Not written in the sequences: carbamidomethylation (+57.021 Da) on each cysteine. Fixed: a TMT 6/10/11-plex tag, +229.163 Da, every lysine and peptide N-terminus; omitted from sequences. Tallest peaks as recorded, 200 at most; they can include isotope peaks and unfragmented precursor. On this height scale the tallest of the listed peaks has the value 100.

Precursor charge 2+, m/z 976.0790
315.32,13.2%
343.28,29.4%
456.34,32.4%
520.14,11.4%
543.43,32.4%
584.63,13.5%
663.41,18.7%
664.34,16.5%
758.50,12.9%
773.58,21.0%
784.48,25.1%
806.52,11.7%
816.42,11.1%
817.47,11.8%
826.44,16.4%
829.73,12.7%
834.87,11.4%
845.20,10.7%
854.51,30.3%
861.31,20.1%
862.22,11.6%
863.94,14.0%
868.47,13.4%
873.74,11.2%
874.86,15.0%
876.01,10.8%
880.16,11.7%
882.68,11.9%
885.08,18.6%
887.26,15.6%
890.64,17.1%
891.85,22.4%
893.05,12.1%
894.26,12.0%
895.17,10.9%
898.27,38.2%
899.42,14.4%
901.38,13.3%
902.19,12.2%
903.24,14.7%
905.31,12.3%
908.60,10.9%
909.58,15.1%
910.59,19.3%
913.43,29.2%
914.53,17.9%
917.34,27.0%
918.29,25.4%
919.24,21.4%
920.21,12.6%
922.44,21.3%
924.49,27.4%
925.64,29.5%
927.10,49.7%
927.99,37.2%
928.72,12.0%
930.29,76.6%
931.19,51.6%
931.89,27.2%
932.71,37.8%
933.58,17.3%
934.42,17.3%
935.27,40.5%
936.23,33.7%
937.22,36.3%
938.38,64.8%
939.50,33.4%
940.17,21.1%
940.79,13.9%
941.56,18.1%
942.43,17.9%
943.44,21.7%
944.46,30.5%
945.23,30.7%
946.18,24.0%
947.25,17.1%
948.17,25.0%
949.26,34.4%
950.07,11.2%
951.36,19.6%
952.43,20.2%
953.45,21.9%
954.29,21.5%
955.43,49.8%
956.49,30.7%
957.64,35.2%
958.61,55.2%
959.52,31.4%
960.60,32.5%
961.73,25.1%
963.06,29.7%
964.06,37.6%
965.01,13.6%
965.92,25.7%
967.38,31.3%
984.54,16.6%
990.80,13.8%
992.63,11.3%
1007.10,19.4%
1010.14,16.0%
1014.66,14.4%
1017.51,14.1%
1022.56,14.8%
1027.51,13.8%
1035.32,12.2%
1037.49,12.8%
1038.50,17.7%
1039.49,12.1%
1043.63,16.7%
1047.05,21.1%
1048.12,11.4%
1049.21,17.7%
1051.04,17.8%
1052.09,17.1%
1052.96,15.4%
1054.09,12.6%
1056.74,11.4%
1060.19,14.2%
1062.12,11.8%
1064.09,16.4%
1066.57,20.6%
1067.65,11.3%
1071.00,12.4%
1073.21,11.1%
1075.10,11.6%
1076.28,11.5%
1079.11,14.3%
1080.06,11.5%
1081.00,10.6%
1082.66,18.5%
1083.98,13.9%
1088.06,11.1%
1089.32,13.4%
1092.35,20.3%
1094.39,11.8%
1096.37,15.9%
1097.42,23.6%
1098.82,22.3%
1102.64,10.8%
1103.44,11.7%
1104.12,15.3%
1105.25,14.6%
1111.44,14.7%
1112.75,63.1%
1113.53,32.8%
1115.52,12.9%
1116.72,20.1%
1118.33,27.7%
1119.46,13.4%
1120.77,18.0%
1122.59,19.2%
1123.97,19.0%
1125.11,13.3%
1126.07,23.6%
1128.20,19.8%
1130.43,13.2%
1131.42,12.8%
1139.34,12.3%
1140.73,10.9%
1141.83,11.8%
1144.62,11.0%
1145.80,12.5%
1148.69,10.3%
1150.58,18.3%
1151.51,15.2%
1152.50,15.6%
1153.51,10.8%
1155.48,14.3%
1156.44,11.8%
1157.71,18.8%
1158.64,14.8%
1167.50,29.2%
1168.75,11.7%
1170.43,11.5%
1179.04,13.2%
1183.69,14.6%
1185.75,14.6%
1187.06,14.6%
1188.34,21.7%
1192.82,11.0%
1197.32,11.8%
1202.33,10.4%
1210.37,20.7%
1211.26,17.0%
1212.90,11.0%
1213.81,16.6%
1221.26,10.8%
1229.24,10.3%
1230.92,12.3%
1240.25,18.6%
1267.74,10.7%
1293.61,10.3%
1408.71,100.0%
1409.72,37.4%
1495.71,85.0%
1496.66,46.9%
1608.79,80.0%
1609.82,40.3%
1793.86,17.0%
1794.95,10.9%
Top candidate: IISPTLLAEYAYVLR
Estimated probability: 0.99
Modifications: only the fixed ones; Formula: C90[13C]4H152N19[15N]O24; Matched intensity: 17%; Cleavages seen: 7 of 14; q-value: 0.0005; Protein's organism: Homo sapiens; Measured neutral mass: 1950.143 Da
Peak labels:
ion	m/z
a1	315.32
b1	343.28
b2	456.34
b3	543.43
y6	784.48
a6	826.44
b6	854.51
y7	913.43
y7 isotope	914.53
y8	984.54
b8	1038.50
b8 isotope	1039.49
y9	1097.42
b9	1167.50
y12	1408.71
y12 isotope	1409.72
y13	1495.71
y13 isotope	1496.66
y14	1608.79
y14 isotope	1609.82

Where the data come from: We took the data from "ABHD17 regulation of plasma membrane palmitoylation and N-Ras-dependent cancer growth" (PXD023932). Source organism: Homo sapiens. Sample details: strain: OCI-AML3; material: cells. Cleavage enzyme: trypsin. Fragmentation = CID. Expect fragment mass errors of up to 0.5 m/z.